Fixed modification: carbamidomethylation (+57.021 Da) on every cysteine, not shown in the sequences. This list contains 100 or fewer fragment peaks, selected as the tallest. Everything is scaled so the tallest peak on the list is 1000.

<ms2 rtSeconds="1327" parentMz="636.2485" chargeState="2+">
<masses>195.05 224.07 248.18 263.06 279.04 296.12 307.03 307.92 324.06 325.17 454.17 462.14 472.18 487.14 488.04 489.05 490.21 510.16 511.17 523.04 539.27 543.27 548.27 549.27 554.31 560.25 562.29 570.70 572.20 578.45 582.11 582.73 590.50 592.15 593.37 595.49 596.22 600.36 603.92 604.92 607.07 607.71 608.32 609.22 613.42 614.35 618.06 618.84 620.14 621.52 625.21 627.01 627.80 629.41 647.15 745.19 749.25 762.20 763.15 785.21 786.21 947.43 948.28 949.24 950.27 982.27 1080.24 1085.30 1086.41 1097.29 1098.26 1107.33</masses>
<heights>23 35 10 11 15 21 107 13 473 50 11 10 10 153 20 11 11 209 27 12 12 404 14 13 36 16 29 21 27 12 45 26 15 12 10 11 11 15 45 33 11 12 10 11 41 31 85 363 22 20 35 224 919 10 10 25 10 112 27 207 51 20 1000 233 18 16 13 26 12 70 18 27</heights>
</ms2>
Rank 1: WHYCDGYDR
Estimated probability: 99%
Elemental formula: C56H70N16O17S; Calculated monoisotopic mass: 1270.4826 Da; Mass error: -0.1 ppm; Cleavages seen: 6 of 8; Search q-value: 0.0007; Termini: one end was not made by the enzyme; Stretches of unproven order: G6-D8
Fragment ions: a2 (296.12), b2-17 (307.03), b2 (324.06), b3 (487.14), b3 isotope (488.04), y4 (510.16), y4 isotope (511.17), y8^2 (543.27), y5 (625.21), parent-18^2 (627.01), b5-17 (745.19), b5 (762.20), b5 isotope (763.15), y6 (785.21), y6 isotope (786.21), y7 (948.28), y7 isotope (949.24), y8 (1085.30), y8 isotope (1086.41), b8 (1097.29), b8 isotope (1098.26)

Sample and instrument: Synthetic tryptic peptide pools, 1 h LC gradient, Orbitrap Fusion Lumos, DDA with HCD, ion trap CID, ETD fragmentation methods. Sample details: run type: standard; material: synthetic tryptic peptide pool. Fragmentation | CID. Fragment m/z values are accurate only to about 0.5. These are synthetic peptides, not a digest.